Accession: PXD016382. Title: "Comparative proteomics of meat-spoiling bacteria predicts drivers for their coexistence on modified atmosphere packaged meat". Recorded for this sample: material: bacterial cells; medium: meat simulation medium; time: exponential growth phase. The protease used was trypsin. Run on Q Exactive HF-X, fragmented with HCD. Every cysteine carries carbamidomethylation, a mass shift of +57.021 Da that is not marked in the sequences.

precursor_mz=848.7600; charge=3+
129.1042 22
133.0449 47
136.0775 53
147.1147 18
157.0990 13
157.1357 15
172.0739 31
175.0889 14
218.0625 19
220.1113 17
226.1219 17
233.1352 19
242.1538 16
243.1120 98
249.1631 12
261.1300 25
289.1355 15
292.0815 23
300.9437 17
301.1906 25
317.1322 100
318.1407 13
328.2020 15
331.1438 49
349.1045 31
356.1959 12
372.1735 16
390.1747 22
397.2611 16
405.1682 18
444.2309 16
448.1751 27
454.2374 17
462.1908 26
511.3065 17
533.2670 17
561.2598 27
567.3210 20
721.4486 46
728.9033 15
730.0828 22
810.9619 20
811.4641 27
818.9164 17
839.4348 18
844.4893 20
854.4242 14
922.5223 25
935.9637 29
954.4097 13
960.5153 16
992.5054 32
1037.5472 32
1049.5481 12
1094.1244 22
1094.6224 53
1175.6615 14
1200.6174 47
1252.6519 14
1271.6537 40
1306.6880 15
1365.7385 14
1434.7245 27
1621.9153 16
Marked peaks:
ion	m/z
y1	147.1147
y3	397.2611
y4	511.3065
y6	721.4486
y8	922.5223
y9	1037.5472
y10	1200.6174
y11	1271.6537
y12	1434.7245
y14++	818.9164
y15++	854.4242
y16++	935.9637
y17++	992.5054
b2	157.0990
b3	317.1322
b4	448.1751
b5	561.2598
a2	129.1042
a3	289.1355
a5	533.2670
internal GCM	349.1045
internal CMI	405.1682
internal GCMI	462.1908
imm. C(cam)	133.0449
imm. Y	136.0775
Match: VGCMIIYATTYAYDSNPINHLK
Probability correct: 99%
Next best: none close
Mods: only the fixed ones; Chemical formula: C114H174N28O34S2; Precursor error: +15.4 ppm; Explained intensity: 47%; Neutral mass: 2543.258 Da